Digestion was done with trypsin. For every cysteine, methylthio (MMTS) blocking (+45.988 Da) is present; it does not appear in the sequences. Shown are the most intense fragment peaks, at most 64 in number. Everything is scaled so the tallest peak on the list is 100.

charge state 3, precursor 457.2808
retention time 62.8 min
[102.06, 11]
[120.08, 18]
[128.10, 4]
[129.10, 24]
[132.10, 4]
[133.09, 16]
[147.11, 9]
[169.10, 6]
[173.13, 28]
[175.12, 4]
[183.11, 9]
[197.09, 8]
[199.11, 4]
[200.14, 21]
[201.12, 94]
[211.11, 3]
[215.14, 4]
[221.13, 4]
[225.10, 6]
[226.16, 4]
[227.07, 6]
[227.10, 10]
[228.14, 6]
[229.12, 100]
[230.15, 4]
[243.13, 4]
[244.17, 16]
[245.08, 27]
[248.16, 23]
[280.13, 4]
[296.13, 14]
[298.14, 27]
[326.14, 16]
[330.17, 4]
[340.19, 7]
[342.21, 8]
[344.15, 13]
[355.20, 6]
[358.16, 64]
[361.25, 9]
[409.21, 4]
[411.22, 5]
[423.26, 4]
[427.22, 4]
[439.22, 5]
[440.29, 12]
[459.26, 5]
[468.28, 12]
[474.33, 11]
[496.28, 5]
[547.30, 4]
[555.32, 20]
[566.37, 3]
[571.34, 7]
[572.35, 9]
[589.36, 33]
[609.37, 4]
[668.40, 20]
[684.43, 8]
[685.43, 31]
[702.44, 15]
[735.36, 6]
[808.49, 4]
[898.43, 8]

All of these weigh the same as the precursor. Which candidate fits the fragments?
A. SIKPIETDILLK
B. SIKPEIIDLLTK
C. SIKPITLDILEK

Best fit: B

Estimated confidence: near certain
Annotated peaks:
102.06,E immonium
129.10,y1-H2O
147.11,y1
173.13,a2
183.11,b2-H2O
201.12,b2
230.15,y2-H2O
248.16,y2
340.19,internal-PEI
342.21,internal-IID
355.20,internal-KPE
361.25,y3
468.28,internal-IKPE
474.33,y4
555.32,b5
571.34,y5-H2O
589.36,y5
668.40,b6
684.43,y6-H2O
685.43,y6-NH3
702.44,y6